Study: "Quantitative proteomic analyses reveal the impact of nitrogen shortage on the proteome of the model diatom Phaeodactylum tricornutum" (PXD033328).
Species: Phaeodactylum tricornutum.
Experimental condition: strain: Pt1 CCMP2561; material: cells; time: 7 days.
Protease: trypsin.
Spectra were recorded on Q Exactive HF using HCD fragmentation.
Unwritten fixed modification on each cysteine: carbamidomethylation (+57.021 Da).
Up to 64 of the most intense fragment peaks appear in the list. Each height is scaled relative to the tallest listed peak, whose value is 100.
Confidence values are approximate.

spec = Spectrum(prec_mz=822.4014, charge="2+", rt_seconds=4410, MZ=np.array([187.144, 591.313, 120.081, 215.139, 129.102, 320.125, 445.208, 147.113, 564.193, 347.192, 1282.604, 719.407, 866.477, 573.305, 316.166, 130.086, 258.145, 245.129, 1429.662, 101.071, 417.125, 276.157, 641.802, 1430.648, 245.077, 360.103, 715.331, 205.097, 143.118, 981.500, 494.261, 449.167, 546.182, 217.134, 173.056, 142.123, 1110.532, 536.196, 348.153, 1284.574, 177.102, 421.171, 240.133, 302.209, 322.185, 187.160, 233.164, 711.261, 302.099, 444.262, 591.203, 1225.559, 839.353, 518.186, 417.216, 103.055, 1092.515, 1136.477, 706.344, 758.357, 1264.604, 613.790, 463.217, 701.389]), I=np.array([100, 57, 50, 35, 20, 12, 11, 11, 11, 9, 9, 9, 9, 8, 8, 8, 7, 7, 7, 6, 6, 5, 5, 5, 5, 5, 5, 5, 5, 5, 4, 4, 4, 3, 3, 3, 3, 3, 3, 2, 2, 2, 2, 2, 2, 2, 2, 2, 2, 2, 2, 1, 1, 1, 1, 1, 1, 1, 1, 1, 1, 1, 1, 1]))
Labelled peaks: {"y1 +K": 147.113, "y2 +E": 276.157, "y3 +A": 347.192, "y4 +F": 494.261, "y5 +P": 591.313, "y6 +K": 719.407, "y7 +F": 866.477, "y8 +D": 981.500, "y11 +GDE": 1282.604, "y11^2": 641.802, "y12 +F": 1429.662, "y12^2": 715.331, "b2 +TL": 215.139, "y1-H2O": 129.102, "y1-NH3": 130.086, "y2-H2O": 258.145, "y5-H2O": 573.305, "a2": 187.144, "GD internal": 173.056, "FG-CO internal": 177.102, "FG internal": 205.097, "PF-CO internal": 217.134, "DE internal": 245.077, "PF internal": 245.129, "GDE internal": 302.099, "PFA internal": 316.166, "FGD internal": 320.125, "FAE internal": 348.153, "DED internal": 360.103, "GDED internal": 417.125, "KPFA internal": 444.262, "PFAE internal": 445.208, "FGDE internal": 449.167, "imm(F)": 120.081}
Match: TLFGDEDFKPFAEK
Reliability: high
Modifications: none
Formula: C77H110N16O24
Calculated monoisotopic mass: 1642.7879 Da
Intensity explained: 86%
Cleavages seen: 10 of 13
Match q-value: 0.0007
Species: Phaeodactylum tricornutum
Precursor neutral mass: 1642.788 Da